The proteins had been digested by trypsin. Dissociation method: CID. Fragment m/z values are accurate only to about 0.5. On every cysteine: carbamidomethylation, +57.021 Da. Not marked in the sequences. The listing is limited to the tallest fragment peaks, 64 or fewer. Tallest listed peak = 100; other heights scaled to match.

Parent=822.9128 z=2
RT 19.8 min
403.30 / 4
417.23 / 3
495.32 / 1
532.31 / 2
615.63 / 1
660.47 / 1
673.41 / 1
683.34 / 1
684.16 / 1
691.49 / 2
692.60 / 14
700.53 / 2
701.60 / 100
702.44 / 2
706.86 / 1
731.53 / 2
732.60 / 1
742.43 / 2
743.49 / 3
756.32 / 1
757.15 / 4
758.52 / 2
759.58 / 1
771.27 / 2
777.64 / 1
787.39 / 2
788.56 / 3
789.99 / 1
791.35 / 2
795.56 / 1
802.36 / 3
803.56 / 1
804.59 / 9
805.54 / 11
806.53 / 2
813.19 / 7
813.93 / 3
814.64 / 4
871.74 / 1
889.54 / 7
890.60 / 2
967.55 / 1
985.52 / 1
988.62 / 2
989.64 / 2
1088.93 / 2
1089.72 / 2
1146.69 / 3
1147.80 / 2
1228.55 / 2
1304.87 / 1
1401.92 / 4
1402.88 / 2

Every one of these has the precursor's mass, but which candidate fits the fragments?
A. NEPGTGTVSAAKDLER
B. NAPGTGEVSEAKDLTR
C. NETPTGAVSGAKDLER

Select A (NEPGTGTVSAAKDLER). The number of matched b and y ions is 15 for A, 2 for B and 9 for C.

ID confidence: 99%
Ion assignments:
- 417.23: y3
- 692.60: y14-H2O^2+
- 701.60: y14^2+
- 731.53: y6
- 732.60: y6 iso1
- 757.15: y15-H2O^2+
- 802.36: y7
- 813.93: parent-H2O^2+
- 889.54: y8
- 890.60: y8 iso1
- 988.62: y9
- 989.64: y9 iso1
- 1146.69: y11
- 1147.80: y11 iso1
- 1228.55: b13
- 1401.92: y14
- 1402.88: y14 iso1